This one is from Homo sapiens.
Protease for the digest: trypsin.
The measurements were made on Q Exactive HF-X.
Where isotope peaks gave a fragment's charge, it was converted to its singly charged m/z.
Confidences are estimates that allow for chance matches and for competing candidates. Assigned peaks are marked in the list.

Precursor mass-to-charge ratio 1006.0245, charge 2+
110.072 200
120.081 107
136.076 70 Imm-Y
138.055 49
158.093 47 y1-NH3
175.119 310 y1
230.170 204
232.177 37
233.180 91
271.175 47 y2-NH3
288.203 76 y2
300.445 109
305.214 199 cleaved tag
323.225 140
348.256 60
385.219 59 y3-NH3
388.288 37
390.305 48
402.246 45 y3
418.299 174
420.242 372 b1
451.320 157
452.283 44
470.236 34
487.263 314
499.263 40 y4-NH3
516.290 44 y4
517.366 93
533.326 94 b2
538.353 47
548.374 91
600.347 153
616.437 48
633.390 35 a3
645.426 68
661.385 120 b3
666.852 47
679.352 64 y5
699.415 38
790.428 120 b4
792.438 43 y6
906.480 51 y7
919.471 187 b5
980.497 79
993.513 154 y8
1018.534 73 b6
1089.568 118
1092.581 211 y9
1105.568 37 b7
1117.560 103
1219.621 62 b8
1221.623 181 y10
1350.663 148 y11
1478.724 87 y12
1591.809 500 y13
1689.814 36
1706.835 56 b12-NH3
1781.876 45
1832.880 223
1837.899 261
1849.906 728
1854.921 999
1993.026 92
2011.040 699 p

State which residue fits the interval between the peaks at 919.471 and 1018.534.
The spacing comes out at 99.063. That corresponds to valine (V), residue mass 99.068.

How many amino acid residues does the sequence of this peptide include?
14 amino acid residues.

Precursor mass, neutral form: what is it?
Neutral mass = 2 × (m/z − 1.00728) = 2010.034 Da.

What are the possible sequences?
  [TMTpro]-DLQEEVSNLYNNIR	99%